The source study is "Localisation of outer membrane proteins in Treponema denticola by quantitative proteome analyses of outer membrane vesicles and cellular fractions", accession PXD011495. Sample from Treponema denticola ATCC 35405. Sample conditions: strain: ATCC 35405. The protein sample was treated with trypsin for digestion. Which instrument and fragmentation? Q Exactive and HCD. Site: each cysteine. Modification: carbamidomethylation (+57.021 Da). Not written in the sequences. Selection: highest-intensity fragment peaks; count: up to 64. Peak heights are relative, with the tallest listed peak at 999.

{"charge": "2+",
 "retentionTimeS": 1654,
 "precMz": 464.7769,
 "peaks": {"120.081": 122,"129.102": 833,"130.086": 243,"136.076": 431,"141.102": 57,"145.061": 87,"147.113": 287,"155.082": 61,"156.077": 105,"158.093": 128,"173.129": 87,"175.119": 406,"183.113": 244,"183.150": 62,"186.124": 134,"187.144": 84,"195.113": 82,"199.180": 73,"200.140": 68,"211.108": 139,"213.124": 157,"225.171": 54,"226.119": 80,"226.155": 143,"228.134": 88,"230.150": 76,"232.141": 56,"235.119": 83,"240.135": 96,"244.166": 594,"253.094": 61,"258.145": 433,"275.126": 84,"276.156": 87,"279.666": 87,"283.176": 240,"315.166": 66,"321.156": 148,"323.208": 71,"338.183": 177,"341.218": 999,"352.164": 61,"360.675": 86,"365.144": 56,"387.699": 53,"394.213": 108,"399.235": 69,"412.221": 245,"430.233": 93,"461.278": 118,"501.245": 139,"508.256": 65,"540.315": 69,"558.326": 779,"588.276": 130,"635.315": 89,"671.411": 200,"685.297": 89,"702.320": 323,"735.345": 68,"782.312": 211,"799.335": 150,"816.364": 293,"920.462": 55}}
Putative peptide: SGILPGKEK
Posterior probability: 99%
Other possibilities: n/a
Modifications: none; Chemical formula: C41H73N11O13; Monoisotopic mass: 927.5389 Da; Matched intensity: 34%; Bonds covered: 5 of 8; Source protein: Phosphoribosylformylglycinamidine synthase subunit PurQ (purQ, Q73MV2); Position in protein: 104-112; Precursor neutral mass: 927.539 Da
Peak assignments:
129.10  y1-H2O
130.09  y1-NH3
145.06  b2
147.11  y1
230.15  a3
240.14  b3-H2O
258.15  b3
276.16  y2
279.67  y5++
283.18  internal PGK
315.17  internal GKE
412.22  internal PGKE
540.32  y5-H2O
558.33  y5
671.41  y6